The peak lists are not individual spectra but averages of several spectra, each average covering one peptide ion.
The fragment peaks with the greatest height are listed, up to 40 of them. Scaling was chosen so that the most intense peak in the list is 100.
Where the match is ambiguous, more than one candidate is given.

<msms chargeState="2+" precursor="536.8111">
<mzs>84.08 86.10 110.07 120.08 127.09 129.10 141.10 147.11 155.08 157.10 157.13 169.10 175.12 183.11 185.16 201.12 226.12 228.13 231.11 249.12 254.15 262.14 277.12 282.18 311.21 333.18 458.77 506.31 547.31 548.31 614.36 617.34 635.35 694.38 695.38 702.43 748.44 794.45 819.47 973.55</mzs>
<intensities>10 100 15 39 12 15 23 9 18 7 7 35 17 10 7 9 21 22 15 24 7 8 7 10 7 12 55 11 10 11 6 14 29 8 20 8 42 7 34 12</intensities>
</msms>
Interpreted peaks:
mz,ion
86.10,Imm-L/I
120.08,Imm-F
127.09,internal GP-CO
129.10,a2
141.10,internal PA-CO
155.08,internal GP
157.10,b2
169.10,internal PA
175.12,y1
226.12,internal GPA
249.12,internal T(fo)F-CO
254.15,b3
277.12,internal T(fo)F
282.18,internal PAL
458.77,y8^2+
506.31,y4
617.34,y5-H2O
635.35,y5
748.44,y6
819.47,y7
973.55,y9
Sequence: VGPALT(fo)FALR, near certain
Monoisotopic mass: 1071.6077 Da; Matched intensity: 73%; Backbone bonds with an ion: 7 of 9

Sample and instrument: The sample was sourced from Escherichia coli. MS/MS fragmentation: HCD.